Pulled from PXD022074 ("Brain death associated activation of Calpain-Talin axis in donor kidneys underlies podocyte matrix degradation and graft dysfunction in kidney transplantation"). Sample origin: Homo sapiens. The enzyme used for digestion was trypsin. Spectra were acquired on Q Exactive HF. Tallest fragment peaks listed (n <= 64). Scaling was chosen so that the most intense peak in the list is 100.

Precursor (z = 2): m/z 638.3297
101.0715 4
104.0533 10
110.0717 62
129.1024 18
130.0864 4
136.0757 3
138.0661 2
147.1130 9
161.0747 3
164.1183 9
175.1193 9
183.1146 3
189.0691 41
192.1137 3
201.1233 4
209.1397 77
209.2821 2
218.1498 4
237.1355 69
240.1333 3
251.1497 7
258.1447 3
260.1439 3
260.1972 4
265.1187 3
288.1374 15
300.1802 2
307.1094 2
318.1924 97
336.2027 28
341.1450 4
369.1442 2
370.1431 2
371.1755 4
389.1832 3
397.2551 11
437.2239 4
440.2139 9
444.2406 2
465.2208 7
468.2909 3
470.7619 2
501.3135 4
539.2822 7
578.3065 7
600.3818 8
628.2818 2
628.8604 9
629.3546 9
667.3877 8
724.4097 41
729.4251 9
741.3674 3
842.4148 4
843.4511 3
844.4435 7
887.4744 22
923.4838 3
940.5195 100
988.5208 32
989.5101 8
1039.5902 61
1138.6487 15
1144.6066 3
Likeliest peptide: MGVTYGAQAHLK
Estimated confidence: 99%
Other candidates: none
Modified residues: none | Chemical formula: C56H90N16O16S | Error: +0.6 ppm | Explained intensity: 34% | Backbone bonds with an ion: 10 of 11 | From protein: Sarcosine dehydrogenase, mitochondrial (SARDH, Q9UL12) | Organism: Homo sapiens | Neutral mass: 1274.645 Da | Order not fixed by the main ion series: A7-Q8
Peak assignments: 101.0715 -> immonium Q; 104.0533 -> immonium M; 110.0717 -> immonium H; 129.1024 -> y1-H2O; 130.0864 -> y1-NH3; 136.0757 -> immonium Y; 147.1130 -> y1; 161.0747 -> a2; 189.0691 -> b2; 240.1333 -> int. GVT-H2O; 258.1447 -> int. GVT; 260.1439 -> a3; 260.1972 -> y2; 288.1374 -> b3; 371.1755 -> b4-H2O; 389.1832 -> b4; 397.2551 -> y3; 444.2406 -> y8^2; 468.2909 -> y4; 667.3877 -> y6; 724.4097 -> y7; 887.4744 -> y8; 988.5208 -> y9; 1144.6066 -> y11
Further peaks fit a co-eluting peptide: HVVPNEVVVQR, charge 2, m/z 638.36; its peaks: 175.1193 -> y1; 237.1355 -> b2; 336.2027 -> b3; 501.3135 -> y4; 600.3818 -> y5; 729.4251 -> y6; 940.5195 -> y8; 1039.5902 -> y9